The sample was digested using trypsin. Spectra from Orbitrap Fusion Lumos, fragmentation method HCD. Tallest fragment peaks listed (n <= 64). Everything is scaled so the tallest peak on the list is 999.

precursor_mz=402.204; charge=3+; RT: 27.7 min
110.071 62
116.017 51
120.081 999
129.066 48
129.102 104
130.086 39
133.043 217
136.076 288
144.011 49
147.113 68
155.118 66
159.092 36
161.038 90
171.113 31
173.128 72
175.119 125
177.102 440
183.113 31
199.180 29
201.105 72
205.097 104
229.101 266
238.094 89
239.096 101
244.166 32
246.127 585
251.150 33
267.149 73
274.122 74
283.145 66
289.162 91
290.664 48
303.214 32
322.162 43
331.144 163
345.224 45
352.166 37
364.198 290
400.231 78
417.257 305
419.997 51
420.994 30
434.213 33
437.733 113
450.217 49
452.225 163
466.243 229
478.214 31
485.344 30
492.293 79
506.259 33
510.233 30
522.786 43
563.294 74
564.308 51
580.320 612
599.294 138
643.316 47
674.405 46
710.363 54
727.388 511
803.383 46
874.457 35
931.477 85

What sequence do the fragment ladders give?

The neutral mass calculated from the precursor m/z 402.204 and charge 3+ is 1203.590 Da.

y ladder, read from the C-terminal end, beginning with water plus a proton (19.018):
y1 147.113: +128.095 = K
y2 303.214: +156.101 = R
y3 417.257: +114.043 = N
y4 580.320: +163.063 = Y
y5 727.388: +147.068 = F
y6 874.457: +147.069 = F
y7 931.477: +57.020 = G
Delta mass, final y ion to intact peptide (MH+): 273.12 = possibly C(+57.02) + L/I, or S + W (order not shown)

b series, N-terminal end first, starting from the mass of a proton (1.007):
b2 274.122: +273.115 = possibly C(+57.02) + L/I, or S + W (order not shown)
b3 331.144: +57.022 = G
b4 478.214: +147.070 = F

From these steps alone: [273.115 Da]GFFYNRK.

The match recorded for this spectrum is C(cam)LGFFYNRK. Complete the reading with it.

273.115 Da is C(cam)L, whose residues add up to 273.115.
Peptide mass: 1203.586 Da (calculated).

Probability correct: 99%
Peak labels:
- 120.081: imm F
- 129.102: y1-H2O
- 130.086: y1-NH3
- 133.043: a1
- 136.076: imm Y
- 147.113: y1
- 171.113: int(LG)
- 177.102: int(GF-CO)
- 205.097: int(GF)
- 246.127: a2
- 274.122: b2
- 290.664: y4^2
- 303.214: y2
- 331.144: b3
- 352.166: int(GFF)
- 364.198: y5^2
- 400.231: y3-NH3
- 417.257: y3
- 434.213: int(YNR)
- 437.733: y6^2
- 450.217: a4
- 466.243: y7^2
- 478.214: b4
- 522.786: y8^2
- 563.294: y4-NH3
- 580.320: y4
- 710.363: y5-NH3
- 727.388: y5
- 874.457: y6
- 931.477: y7